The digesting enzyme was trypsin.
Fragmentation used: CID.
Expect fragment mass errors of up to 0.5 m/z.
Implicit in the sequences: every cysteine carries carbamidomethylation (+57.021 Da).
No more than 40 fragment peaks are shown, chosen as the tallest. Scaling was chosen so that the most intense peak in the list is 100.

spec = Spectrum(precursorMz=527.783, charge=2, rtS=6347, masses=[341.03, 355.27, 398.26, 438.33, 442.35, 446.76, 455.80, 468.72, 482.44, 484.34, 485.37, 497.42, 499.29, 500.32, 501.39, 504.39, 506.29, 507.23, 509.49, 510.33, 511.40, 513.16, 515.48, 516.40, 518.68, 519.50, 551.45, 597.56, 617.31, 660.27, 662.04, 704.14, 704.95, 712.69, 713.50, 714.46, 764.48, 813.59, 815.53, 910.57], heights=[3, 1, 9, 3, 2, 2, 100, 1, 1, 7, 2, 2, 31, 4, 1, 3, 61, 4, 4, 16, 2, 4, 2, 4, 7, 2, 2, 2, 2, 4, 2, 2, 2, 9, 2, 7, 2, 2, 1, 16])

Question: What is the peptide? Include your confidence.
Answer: (+43.01)-TPVYIFGSK
Reliability: 90%
Other candidates: none close

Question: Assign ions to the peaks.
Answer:
455.80: y8++
910.57: y8+
398.26: y7-H2O++
714.46: y6+
504.39: b4+
438.33: y4+
551.45: y5+
617.31: b5+

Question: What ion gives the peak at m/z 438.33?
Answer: For m/z 438.33, the assignment is y4+: the last 4 residues (FGSK), charge 1+.

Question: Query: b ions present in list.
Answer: b4 and b5.

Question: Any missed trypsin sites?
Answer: It has none.